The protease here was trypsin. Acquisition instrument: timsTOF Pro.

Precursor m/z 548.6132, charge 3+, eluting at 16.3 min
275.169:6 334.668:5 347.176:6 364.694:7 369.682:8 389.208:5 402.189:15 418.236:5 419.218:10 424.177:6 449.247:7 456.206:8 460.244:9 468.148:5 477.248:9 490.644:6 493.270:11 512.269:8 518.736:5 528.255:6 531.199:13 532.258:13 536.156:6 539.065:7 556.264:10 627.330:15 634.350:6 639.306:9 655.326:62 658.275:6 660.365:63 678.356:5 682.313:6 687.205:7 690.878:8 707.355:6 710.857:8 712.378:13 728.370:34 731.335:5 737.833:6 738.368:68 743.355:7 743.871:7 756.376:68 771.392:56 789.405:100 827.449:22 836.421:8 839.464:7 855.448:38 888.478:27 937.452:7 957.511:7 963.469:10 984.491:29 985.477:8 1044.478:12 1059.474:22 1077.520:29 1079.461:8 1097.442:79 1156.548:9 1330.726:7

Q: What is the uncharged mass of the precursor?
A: In daltons, 1642.818, from (m/z − 1.00728) × 3.

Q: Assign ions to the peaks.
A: 275.169: y2, 389.208: y3, 460.244: y4, 660.365: y6, 789.405: y7, 888.478: y8, 402.189: b3, 556.264: b5, 655.326: b6, 756.376: b7, 855.448: b8, 984.491: b9, 771.392: y7-H2O, 690.878: y13-H2O++, 738.368: b7-H2O, 369.682: b7-H2O++, 419.218: b8-H2O++, 827.449: a8

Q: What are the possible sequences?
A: NMRPGVTVEISANQK (very high)

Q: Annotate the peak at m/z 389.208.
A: The ion y3 gives the peak at m/z 389.208; it corresponds to the last 3 residues (NQK), charge 1+.

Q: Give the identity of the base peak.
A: Identity of m/z 789.405: y7 - the last 7 residues (EISANQK), charge 1+.